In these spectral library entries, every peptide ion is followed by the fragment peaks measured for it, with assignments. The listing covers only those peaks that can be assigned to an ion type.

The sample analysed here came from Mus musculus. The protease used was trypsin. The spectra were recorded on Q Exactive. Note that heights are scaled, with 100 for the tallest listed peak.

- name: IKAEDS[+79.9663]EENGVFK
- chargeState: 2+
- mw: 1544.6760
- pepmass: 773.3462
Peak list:
129.102 9 [y1-H2O];
147.113 1 [y1];
242.186 2 [b2];
276.171 1 [y2-H2O];
294.181 6 [y2];
313.224 1 [b3];
450.272 3 [y4];
557.292 1 [b5];
564.315 4 [y5];
667.815 20 [y12-H3PO4^2+];
693.357 5 [y6];
716.807 5 [y12^2+];
724.358 12 [prec-H3PO4^2+];
822.405 4 [y7];
891.423 12 [y8-H3PO4];
998.446 1 [b9-H3PO4];
1006.445 26 [y9-H3PO4];
1055.460 4 [b10-H3PO4];
1104.429 2 [y9];
1135.491 26 [y10-H3PO4];
1206.526 100 [y11-H3PO4];
1286.495 2 [y11-H2O];
1304.502 23 [y11]
$$$$
Est. probability: 98%

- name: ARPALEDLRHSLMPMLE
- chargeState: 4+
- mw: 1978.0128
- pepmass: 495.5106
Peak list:
148.060 3 [y1];
173.129 2 [int. SL-CO];
201.123 1 [int. SL];
416.228 3 [b11^3+];
453.923 3 [b12^3+];
580.323 7 [b10^2+];
614.832 11 [b11-H2O^2+];
623.836 24 [b11^2+];
680.381 53 [b12^2+];
745.900 100 [b13^2+];
753.393 22 [b7];
794.433 4 [b14^2+];
859.957 10 [b15^2+]
$$$$
Est. probability: 99%

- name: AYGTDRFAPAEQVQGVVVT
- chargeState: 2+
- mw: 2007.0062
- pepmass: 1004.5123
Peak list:
285.156 5 [int. VQG];
298.140 3 [int. PAE];
384.224 3 [int. VQGV];
426.199 11 [int. PAEQ];
525.269 6 [int. PAEQV];
590.276 8 [b11^2+];
645.300 6 [b12-H2O^2+];
653.324 7 [int. PAEQVQ];
654.307 28 [b12^2+];
664.305 6 [b6];
694.834 5 [b13-H2O^2+];
703.840 13 [b13^2+];
767.869 3 [b14^2+];
783.383 7 [a7];
787.371 11 [b15-H2O^2+];
796.379 50 [b15^2+];
811.375 14 [b7];
854.416 27 [a8];
882.411 100 [b8];
936.461 6 [b18-NH3^2+];
979.464 6 [b9];
1022.505 8 [a10];
1050.500 29 [b10];
1151.548 11 [a11];
1179.544 87 [b11];
1279.608 18 [a12];
1289.594 5 [b12-H2O];
1307.603 98 [b12];
1378.676 89 [a13];
1406.670 95 [b13];
1506.730 32 [a14];
1534.731 40 [b14];
1591.753 40 [b15];
1662.827 56 [a16];
1690.819 24 [b16];
1761.885 18 [a17];
1789.882 8 [b17]
$$$$
Est. probability: 99%